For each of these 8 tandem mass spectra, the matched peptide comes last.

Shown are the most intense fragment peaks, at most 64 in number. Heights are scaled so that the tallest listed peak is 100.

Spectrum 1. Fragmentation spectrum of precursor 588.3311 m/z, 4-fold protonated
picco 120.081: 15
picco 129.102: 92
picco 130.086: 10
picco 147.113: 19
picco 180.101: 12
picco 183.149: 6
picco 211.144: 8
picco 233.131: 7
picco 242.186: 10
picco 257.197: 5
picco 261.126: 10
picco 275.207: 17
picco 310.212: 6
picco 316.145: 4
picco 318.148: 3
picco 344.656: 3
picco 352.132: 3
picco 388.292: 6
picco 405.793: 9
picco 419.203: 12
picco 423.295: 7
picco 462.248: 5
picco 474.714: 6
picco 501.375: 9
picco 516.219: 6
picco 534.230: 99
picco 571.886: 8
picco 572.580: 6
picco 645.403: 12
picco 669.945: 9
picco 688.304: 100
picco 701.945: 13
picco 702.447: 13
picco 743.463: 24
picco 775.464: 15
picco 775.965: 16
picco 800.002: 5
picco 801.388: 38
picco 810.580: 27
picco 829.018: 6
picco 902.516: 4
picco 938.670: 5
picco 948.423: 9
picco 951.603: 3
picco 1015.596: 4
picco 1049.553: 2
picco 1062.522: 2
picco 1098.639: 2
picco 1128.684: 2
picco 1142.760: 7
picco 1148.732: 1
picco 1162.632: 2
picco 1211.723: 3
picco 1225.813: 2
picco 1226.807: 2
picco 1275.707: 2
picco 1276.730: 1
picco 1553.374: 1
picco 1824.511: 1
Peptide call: RFDDPGLM(ox)LM(ox)GFKPLVLLKK
Certainty: 99%
Backbone bonds with an ion: 14 of 19; Protein's organism: Homo sapiens
Assignments: Imm-F at 120.08; y1-H2O at 129.10; y1-NH3 at 130.09; y1 at 147.11; internal PL-CO at 183.15; internal PL at 211.14; internal LM(ox)-CO at 233.13; internal LK at 242.19; y2-H2O at 257.20; internal LM(ox) at 261.13; y2 at 275.21; internal PLV at 310.21; b5++ at 316.15; internal GLM(ox) at 318.15; b6++ at 344.66; internal M(ox)GF at 352.13; y3 at 388.29; y7++ at 405.79; b3 at 419.20; internal PLVL at 423.30; b8++ at 474.71; y4 at 501.38; b4-H2O at 516.22; b4 at 534.23; y10++ at 571.89; y11++ at 645.40; y12-CH4SO++ at 669.95; b6 at 688.30; y12++ at 701.95; y12++ 13C at 702.45; y13-CH4SO++ at 743.46; y13++ at 775.46; y13++ 13C at 775.97; b7 at 801.39; y7 at 810.58; y8 at 938.67; b8 at 948.42; y10 at 1142.76

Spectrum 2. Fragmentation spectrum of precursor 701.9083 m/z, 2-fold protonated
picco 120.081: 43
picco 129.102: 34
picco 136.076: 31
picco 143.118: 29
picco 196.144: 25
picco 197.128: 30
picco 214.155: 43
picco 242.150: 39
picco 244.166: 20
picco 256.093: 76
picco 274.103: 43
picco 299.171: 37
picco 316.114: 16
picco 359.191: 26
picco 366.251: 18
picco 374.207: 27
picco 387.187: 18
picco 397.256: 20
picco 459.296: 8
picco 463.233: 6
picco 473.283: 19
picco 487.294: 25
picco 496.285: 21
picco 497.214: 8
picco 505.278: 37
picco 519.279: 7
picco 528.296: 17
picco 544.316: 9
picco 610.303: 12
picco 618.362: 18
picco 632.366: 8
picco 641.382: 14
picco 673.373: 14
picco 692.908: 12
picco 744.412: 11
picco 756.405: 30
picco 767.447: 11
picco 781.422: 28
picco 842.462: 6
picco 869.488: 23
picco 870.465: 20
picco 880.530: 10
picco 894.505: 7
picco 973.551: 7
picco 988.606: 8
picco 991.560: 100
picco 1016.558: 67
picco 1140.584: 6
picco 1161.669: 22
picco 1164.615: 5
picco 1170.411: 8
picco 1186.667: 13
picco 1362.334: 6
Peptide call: QLGLPLYLWATK
Certainty: 99%
Backbone bonds with an ion: 7 of 11; Protein's organism: Homo sapiens
Assignments: y1-H2O at 129.10; Imm-Y at 136.08; a2 at 214.16; b2 at 242.15; b3 at 299.17; internal PLY at 374.21; internal YLW at 463.23; internal LPLY at 487.29; y8++ at 496.29; y4 at 505.28; y9-NH3++ at 544.32; y5 at 618.36; internal PLYLW at 673.37; precursor-H2O++ at 692.91; internal PLYLWA at 744.41; b7-H2O at 767.45; y6 at 781.42; b8-H2O at 880.53; y7 at 894.51; y8-H2O at 973.55; y8 at 991.56; y10 at 1161.67

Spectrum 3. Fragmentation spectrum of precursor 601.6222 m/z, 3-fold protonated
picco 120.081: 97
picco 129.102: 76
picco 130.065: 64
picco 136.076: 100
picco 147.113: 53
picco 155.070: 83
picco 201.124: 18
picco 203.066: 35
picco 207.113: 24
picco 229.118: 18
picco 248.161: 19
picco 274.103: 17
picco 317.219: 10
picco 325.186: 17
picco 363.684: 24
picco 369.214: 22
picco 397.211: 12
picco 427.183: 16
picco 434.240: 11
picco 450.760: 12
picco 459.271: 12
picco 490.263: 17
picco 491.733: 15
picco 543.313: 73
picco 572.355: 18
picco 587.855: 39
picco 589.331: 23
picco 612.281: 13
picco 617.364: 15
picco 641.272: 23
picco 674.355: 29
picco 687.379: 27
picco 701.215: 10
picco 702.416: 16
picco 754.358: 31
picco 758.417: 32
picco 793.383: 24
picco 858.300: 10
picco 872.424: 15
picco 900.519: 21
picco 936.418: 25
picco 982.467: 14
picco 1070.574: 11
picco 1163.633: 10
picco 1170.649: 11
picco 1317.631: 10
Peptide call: AAVM(ox)HDILDM(ox)MPEGIK
Certainty: 95%
Backbone bonds with an ion: 8 of 15; Protein's organism: Homo sapiens
Assignments: y1-H2O at 129.10; y1 at 147.11; y3 at 317.22; b4-CH4SO at 325.19; internal PEGI at 397.21; b9++ at 491.73; y5 at 543.31; b6 at 641.27; y6 at 674.36; b7 at 754.36; y8-CH4SO at 872.42; y8 at 936.42; b9 at 982.47

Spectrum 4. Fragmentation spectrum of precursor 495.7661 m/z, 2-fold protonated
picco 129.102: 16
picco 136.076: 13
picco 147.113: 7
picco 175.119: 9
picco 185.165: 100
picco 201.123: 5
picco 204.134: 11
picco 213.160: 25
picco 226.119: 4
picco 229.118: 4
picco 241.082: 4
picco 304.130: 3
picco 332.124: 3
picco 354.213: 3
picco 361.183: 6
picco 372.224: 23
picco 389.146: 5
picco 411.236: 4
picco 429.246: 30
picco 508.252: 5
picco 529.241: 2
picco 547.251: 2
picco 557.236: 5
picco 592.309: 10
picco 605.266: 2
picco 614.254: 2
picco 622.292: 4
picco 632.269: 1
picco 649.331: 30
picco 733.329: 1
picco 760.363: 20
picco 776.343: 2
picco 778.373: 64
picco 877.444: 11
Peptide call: LVEGYGPAGK
Certainty: 99%
Backbone bonds with an ion: 8 of 9; Protein's organism: Homo sapiens
Assignments: y1-H2O at 129.10; Imm-Y at 136.08; y1 at 147.11; a2 at 185.17; internal VE-CO at 201.12; y2 at 204.13; b2 at 213.16; internal GPA at 226.12; internal VE at 229.12; y4-H2O at 354.21; y4 at 372.22; y5 at 429.25; y6 at 592.31; y7 at 649.33; y8-H2O at 760.36; y8 at 778.37; y9 at 877.44

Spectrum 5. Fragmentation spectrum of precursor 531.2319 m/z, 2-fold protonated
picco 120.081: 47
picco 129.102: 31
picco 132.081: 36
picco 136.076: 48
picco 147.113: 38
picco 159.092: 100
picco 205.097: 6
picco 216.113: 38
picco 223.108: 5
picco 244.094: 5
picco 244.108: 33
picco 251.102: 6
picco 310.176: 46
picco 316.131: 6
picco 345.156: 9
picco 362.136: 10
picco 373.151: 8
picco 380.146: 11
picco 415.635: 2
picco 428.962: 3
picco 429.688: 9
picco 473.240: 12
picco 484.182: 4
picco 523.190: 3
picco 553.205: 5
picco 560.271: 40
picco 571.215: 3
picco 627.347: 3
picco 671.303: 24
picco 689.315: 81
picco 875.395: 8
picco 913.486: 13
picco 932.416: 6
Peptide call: (ac)-SGWESYYK
Certainty: 99%
Backbone bonds with an ion: 7 of 7; Protein's organism: Homo sapiens
Assignments: y1-H2O at 129.10; Imm-Y at 136.08; y1 at 147.11; Imm-W at 159.09; internal GW-CO at 216.11; internal SY-CO at 223.11; internal GW at 244.11; internal SY at 251.10; y2 at 310.18; internal WE at 316.13; internal ESY-H2O at 362.14; b3 at 373.15; internal ESY at 380.15; y6-NH3++ at 429.69; y3 at 473.24; b4-H2O at 484.18; y4 at 560.27; b5-H2O at 571.22; y5-H2O at 671.30; y5 at 689.32; y6 at 875.40; y7 at 932.42

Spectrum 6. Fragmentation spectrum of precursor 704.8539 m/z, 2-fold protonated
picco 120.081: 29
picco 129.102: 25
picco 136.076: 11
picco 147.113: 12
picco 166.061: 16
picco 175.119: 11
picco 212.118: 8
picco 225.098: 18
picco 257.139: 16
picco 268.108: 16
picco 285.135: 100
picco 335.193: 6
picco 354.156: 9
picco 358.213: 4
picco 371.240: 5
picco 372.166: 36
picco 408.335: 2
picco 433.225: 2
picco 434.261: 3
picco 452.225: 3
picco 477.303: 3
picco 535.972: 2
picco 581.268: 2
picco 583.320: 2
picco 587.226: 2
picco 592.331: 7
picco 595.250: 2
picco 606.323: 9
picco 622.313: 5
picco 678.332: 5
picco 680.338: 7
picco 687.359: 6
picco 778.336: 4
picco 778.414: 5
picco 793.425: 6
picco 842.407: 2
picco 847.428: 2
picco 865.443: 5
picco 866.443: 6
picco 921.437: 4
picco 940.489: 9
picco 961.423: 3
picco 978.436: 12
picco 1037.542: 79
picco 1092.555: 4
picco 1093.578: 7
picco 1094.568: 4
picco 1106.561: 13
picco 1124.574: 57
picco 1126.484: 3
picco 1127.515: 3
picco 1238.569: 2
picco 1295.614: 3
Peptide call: FHSPFIVENYR
Certainty: 99%
Backbone bonds with an ion: 8 of 10; Protein's organism: Homo sapiens
Assignments: Imm-F at 120.08; Imm-Y at 136.08; y1 at 175.12; internal HS at 225.10; a2 at 257.14; b2 at 285.14; b3-H2O at 354.16; internal PFI at 358.21; b3 at 372.17; y3 at 452.23; y4 at 581.27; y10-H2O++ at 622.31; y5 at 680.34; y6 at 793.43; y7 at 940.49; y8 at 1037.54; y9-H2O at 1106.56; y9 at 1124.57

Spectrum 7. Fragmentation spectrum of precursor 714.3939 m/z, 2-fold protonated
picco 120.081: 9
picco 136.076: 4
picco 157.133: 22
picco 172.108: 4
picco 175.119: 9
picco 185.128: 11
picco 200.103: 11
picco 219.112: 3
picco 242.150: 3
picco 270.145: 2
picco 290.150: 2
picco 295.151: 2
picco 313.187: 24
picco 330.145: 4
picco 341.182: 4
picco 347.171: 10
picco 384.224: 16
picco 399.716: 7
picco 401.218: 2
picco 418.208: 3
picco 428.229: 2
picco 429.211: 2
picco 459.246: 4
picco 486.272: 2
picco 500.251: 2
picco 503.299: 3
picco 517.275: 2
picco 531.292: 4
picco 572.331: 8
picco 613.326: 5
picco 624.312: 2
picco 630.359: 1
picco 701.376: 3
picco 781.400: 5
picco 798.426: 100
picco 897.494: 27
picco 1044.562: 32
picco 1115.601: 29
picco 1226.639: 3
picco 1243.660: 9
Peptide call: AIQAFVPEIFHR
Certainty: 99%
Backbone bonds with an ion: 9 of 11; Protein's organism: Homo sapiens
Assignments: Imm-F at 120.08; a2 at 157.13; internal QA-CO at 172.11; y1 at 175.12; b2 at 185.13; internal QA at 200.10; internal AF at 219.11; internal IQ at 242.15; y2-NH3 at 295.15; b3 at 313.19; internal QAF at 347.17; b4 at 384.22; y6++ at 399.72; y3 at 459.25; a5 at 503.30; b5 at 531.29; y4 at 572.33; internal PEIFH at 624.31; b6 at 630.36; y5 at 701.38; y6-NH3 at 781.40; y6 at 798.43; y7 at 897.49; y8 at 1044.56; y9 at 1115.60; y10-NH3 at 1226.64; y10 at 1243.66

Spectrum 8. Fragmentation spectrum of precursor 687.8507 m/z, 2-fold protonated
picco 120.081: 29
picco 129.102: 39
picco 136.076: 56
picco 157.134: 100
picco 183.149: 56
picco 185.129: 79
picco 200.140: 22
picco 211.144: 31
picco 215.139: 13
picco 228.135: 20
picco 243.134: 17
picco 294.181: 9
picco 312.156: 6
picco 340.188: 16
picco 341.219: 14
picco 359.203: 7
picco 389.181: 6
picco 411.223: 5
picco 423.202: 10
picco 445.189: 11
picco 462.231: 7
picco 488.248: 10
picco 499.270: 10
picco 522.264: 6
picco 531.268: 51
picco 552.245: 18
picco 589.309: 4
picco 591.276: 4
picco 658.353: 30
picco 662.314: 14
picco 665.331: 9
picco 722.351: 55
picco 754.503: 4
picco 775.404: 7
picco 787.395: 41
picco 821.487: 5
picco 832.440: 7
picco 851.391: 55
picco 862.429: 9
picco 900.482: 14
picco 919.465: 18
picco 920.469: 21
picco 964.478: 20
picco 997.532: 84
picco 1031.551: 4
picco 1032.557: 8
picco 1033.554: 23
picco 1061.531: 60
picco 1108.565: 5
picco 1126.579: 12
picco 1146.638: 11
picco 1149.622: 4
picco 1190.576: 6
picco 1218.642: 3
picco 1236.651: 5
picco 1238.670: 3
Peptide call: ALEPLEGLETM(ox)R
Certainty: 99%
Backbone bonds with an ion: 8 of 11; Protein's organism: Homo sapiens
Assignments: a2 at 157.13; b2 at 185.13; internal LEP at 340.19; y3-CH4SO at 359.20; b4 at 411.22; y3 at 423.20; y4-CH4SO at 488.25; y9-CH4SO++ at 499.27; y9-H2O++ at 522.26; y9++ at 531.27; y4 at 552.25; y6-CH4SO at 658.35; y5 at 665.33; y6 at 722.35; y7-CH4SO at 787.40; y7 at 851.39; y8-CH4SO at 900.48; y8 at 964.48; y9-CH4SO at 997.53; y9 at 1061.53; y10-CH4SO at 1126.58; y10 at 1190.58

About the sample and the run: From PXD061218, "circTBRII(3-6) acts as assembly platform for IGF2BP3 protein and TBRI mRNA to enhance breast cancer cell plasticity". Source species: Homo sapiens. Experimental condition: strain: MDA-MB-231; material: cell lysate; extract: RNA pull-down with biotinylated antisense probe, on-bead tryptic digest. Proteins were subjected to digestion with trypsin. The fragmentation method was HCD, and the measurements were made on Orbitrap Exploris 480.